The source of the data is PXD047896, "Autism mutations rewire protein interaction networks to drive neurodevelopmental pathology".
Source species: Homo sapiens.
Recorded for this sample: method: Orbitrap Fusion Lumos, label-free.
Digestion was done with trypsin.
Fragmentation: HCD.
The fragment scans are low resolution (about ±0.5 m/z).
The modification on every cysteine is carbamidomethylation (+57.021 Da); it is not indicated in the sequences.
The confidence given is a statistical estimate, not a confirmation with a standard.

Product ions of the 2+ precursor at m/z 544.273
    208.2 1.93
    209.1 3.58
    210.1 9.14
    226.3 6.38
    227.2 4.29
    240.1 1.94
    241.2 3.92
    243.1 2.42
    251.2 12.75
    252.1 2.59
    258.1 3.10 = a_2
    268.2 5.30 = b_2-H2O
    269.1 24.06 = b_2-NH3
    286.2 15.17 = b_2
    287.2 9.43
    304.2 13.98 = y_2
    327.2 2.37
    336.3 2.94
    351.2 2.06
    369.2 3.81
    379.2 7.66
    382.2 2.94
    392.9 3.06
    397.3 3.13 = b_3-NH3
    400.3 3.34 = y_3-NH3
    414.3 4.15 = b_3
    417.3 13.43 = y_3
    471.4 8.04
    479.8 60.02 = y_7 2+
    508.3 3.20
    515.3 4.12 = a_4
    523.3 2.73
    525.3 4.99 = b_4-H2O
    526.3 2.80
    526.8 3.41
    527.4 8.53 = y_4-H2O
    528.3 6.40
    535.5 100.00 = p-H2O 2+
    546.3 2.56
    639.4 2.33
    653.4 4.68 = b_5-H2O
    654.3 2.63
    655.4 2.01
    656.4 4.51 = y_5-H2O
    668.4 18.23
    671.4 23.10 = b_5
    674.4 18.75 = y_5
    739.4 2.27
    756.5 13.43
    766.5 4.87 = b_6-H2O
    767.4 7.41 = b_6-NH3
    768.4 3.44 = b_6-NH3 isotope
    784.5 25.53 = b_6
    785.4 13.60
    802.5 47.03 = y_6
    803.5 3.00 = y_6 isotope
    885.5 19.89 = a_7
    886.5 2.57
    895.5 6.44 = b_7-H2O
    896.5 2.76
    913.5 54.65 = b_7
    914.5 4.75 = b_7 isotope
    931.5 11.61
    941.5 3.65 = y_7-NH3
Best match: ERQEQLER - 0.85
Matched intensity: 73% | Bonds covered: 6 of 7 | Observed mass: 1086.531 Da